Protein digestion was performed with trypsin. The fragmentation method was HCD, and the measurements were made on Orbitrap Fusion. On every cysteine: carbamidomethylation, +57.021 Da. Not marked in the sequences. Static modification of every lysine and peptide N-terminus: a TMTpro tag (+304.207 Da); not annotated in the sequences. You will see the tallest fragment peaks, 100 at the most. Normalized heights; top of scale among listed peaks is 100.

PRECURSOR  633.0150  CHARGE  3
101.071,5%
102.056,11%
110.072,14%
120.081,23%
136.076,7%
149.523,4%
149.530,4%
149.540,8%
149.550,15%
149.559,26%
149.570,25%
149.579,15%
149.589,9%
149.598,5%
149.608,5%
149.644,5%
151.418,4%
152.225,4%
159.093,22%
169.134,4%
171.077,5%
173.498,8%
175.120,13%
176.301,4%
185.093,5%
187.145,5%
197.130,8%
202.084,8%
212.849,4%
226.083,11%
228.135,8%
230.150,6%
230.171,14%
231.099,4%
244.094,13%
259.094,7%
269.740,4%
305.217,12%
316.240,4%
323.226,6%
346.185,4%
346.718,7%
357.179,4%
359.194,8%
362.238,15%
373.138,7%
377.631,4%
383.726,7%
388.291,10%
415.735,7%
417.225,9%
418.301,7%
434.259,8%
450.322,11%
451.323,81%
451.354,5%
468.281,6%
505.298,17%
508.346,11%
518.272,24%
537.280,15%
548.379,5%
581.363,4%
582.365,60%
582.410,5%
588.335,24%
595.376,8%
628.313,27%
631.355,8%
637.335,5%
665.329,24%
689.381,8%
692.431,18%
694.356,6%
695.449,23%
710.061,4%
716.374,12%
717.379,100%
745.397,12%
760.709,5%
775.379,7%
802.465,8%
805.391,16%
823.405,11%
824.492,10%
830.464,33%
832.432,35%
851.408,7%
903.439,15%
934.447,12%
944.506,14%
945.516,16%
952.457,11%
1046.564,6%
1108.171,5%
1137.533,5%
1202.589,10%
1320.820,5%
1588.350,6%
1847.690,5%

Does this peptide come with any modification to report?
None.

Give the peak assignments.
102.056 [Imm-E], 305.217 [tag ion], 357.179 [internal EIN], 362.238 [b1], 373.138 [internal NEE], 451.323 [y1], 582.365 [y2], 588.335 [b3], 689.381 [a4], 695.449 [y3], 717.379 [b4], 802.465 [a5], 824.492 [y4], 830.464 [b5], 944.506 [b6], 1202.589 [b8]

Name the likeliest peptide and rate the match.
GPEEINEELMK, probability 0.99
Apparently also in the isolation window: EACWTISNITAGNR, 3+, precursor 632.99. Ions: 175.120 [y1], 346.185 [y3], 417.225 [y4], 505.298 [b2], 518.272 [y5], 631.355 [y6], 665.329 [b3], 745.397 [y7], 832.432 [y8], 851.408 [b4], 945.516 [y9], 952.457 [b5], 1046.564 [y10]